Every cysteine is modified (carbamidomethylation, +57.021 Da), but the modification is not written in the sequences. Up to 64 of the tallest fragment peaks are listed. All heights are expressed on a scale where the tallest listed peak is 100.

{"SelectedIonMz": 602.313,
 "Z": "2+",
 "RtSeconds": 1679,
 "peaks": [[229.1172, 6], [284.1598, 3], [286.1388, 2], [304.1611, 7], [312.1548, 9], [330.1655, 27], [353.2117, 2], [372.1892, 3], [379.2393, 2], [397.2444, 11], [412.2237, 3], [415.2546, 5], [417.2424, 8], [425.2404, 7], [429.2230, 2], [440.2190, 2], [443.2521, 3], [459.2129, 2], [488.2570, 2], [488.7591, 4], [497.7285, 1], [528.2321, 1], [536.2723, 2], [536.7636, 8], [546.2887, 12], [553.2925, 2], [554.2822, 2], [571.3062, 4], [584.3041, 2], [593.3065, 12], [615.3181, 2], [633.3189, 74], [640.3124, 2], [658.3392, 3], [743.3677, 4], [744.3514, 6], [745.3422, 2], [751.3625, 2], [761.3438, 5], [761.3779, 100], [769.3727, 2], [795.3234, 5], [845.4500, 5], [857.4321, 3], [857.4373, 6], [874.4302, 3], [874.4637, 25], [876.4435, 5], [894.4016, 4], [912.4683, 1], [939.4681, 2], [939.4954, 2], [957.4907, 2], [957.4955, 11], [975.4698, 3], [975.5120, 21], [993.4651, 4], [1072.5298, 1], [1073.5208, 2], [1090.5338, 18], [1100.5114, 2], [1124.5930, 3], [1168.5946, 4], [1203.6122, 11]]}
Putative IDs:
  LDTLQSEIER: confident
Mods: none | Theoretical neutral mass: 1202.6143 Da | Share of listed intensity explained: 81% | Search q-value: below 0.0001 | Organism: Caulobacter vibrioides | Observed mass: 1202.611 Da | Order not fixed by the main ion series: E9-R10
Peak labels: b2 229.1172, y2 304.1611, b3-H2O 312.1548, b3 330.1655, y6-H2O^2+ 372.1892, a4 415.2546, y3 417.2424, b4-H2O 425.2404, y7-NH3^2+ 429.2230, b4 443.2521, y8^2+ 488.2570, y9-H2O^2+ 536.7636, y4 546.2887, b5-H2O 553.2925, b5-NH3 554.2822, b5 571.3062, p-H2O^2+ 593.3065, y5-H2O 615.3181, y5 633.3189, b6 658.3392, y6-H2O 743.3677, y6-NH3 744.3514, y6 761.3779, b7-H2O 769.3727, y7-NH3 857.4373, y7 874.4637, y8-H2O 957.4955, y8 975.5120, y9-H2O 1072.5298, y9-NH3 1073.5208, y9 1090.5338, p 1203.6122

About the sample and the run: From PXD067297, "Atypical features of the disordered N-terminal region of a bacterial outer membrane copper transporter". The sample was prepared from Caulobacter vibrioides NA1000. Sample conditions: strain: NA1000; medium: PYE. The protease used was trypsin. Data acquired on timsTOF Pro.